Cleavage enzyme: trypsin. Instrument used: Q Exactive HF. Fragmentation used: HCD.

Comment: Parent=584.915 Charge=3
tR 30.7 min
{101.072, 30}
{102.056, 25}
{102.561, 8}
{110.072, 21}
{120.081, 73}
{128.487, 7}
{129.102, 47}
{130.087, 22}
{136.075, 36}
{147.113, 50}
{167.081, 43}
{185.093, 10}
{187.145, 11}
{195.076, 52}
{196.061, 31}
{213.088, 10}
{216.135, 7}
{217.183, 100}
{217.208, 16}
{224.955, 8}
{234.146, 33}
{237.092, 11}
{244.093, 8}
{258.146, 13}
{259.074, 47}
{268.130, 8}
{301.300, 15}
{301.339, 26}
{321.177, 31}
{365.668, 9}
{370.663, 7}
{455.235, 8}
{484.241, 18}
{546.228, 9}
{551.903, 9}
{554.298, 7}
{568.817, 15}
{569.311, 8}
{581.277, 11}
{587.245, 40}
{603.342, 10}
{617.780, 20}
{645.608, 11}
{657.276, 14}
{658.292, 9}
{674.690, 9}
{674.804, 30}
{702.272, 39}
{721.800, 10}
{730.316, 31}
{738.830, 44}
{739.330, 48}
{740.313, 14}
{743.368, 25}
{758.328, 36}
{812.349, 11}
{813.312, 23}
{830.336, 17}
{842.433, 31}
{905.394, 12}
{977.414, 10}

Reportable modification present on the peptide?
Yes. Modification entry: oxidation on M2.

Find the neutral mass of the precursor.
That works out to 1751.723 Da: (m/z − 1.00728) × 3.

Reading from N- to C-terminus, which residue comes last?
It is lysine (K).

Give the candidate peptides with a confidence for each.
1. EM[Oxidation]QNRTFQDCYSSK	confident, 99%

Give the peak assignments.
* 147.113 = y1
* 234.146 = y2
* 321.177 = y3
* 484.241 = y4
* 587.245 = y5
* 702.272 = y6
* 830.336 = y7
* 617.780 = y10++
* 674.804 = y11++
* 738.830 = y12++
* 812.349 = y13++
* 129.102 = y1-H2O
* 130.087 = y1-NH3
* 216.135 = y2-H2O
* 813.312 = y7-NH3
* 730.316 = y12-NH3++
* 213.088 = b2-CH4SO
* 259.074 = b2-H2O
* 657.276 = b5-H2O
* 758.328 = b6-H2O
* 905.394 = b7-H2O
* 102.056 = a1
* 244.093 = internal QD
* 101.072 = immonium Q
* 120.081 = immonium F
* 136.075 = immonium Y
* 739.330 = y12++ 13C

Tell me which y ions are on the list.
y1, y2, y3, y4, y5, y6, y7, y10, y11, y12 and y13.

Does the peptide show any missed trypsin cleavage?
No cut occurred after R5, so the count is 1.

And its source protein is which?
Enoyl-CoA hydratase, mitochondrial (Echs1, Q8BH95), residues 102 to 115 (other genes whose proteins hold it: 1).